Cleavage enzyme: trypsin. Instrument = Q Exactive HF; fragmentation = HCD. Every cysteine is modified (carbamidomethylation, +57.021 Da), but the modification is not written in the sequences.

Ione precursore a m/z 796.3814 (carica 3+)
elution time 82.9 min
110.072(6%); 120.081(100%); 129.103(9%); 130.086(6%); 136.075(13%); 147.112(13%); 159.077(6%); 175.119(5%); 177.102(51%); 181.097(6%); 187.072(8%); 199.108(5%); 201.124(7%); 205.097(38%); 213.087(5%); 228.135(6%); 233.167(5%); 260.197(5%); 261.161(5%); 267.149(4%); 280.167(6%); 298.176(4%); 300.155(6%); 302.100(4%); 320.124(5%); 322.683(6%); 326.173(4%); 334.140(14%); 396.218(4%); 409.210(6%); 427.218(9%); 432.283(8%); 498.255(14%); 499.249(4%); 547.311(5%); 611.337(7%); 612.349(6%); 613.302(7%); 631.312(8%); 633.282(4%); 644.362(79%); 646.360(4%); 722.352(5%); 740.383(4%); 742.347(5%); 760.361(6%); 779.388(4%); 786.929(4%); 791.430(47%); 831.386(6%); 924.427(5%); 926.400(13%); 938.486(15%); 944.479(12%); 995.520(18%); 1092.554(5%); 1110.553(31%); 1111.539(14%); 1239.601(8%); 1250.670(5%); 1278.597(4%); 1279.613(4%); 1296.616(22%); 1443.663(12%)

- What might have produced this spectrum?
  GFEPTVEALFGEN[+0.9840]GFFPDTALK
Reliability: good
Competing matches: none found

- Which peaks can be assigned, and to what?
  [(147.112, "y1+"), (260.197, "y2+"), (432.283, "y4+"), (547.311, "y5+"), (644.362, "y6+"), (322.683, "y6++"), (791.430, "y7+"), (396.218, "y7++"), (938.486, "y8+"), (995.520, "y9+"), (498.255, "y9++"), (1110.553, "y10+"), (1239.601, "y11+"), (1296.616, "y12+"), (1443.663, "y13+"), (722.352, "y13++"), (205.097, "b2+"), (334.140, "b3+"), (631.312, "b6+"), (760.361, "b7+"), (831.386, "b8+"), (944.479, "b9+"), (129.103, "y1-H2O+"), (130.086, "y1-NH3+"), (1092.554, "y10-H2O+"), (1278.597, "y12-H2O+"), (613.302, "b6-H2O+"), (742.347, "b7-H2O+"), (177.102, "a2+"), (159.077, "internal GE-CO"), (181.097, "internal PT-H2O"), (187.072, "internal GE"), (199.108, "internal PT"), (201.124, "internal TV"), (213.087, "internal PD"), (233.167, "internal LF-CO"), (261.161, "internal LF"), (280.167, "internal PTV-H2O"), (298.176, "internal PTV"), (300.155, "internal VEA"), (302.100, "internal GEN[+0.9840]"), (320.124, "internal N[+0.9840]GF"), (427.218, "internal EPTV"), (611.337, "internal PTVEAL"), (120.081, "imm(F)")]

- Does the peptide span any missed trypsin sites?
  It has none.